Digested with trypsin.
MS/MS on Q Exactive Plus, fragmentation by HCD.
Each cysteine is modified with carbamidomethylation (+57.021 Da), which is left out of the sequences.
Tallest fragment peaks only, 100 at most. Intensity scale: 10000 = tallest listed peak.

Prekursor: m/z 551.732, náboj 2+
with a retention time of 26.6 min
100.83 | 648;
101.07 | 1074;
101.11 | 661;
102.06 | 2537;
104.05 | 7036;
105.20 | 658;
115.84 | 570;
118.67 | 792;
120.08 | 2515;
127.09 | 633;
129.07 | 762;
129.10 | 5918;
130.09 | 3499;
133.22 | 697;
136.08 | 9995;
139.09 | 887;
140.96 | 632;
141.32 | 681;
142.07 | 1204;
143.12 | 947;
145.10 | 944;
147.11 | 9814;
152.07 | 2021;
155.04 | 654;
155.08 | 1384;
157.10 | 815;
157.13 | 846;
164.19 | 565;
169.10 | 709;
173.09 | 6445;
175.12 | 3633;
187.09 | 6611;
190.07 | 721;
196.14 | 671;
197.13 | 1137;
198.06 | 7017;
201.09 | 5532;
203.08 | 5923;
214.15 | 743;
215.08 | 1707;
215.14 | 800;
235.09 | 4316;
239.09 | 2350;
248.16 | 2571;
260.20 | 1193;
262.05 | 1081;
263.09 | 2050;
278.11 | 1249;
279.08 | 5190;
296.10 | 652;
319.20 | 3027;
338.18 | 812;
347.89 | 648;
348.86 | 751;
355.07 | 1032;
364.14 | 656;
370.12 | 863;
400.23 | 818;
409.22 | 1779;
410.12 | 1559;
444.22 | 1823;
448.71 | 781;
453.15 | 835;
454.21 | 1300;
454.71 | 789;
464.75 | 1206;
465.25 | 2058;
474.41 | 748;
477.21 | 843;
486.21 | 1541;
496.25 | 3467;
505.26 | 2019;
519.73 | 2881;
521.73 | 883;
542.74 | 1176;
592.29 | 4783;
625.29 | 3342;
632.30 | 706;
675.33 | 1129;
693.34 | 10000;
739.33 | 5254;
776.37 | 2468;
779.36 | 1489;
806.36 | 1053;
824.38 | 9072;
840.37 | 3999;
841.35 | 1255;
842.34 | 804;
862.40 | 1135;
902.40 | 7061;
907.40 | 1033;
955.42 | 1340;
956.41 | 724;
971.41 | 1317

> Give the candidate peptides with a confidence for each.
1. MM(+15.99)MTSGEATK (90%)
2. M(+15.99)MMTSGEATK (5%)

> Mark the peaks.
147.11 y1
248.16 y2
319.20 y3
505.26 y5
592.29 y6
693.34 y7
824.38 y8
971.41 y9
486.21 y9²⁺
279.08 b2
410.12 b3
129.10 y1-H2O
130.09 y1-NH3
675.33 y7-H2O
806.36 y8-H2O
454.21 y9-CH4SO²⁺
477.21 y9-H2O²⁺
215.08 b2-CH4SO
519.73 prec-CH4SO²⁺
101.11 K immonium
102.06 E immonium
104.05 M immonium

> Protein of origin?
ADP/ATP translocase (Mp_5g16750, A0AAF6BJ26), residues 321 to 330 (other genes whose proteins hold it: 4).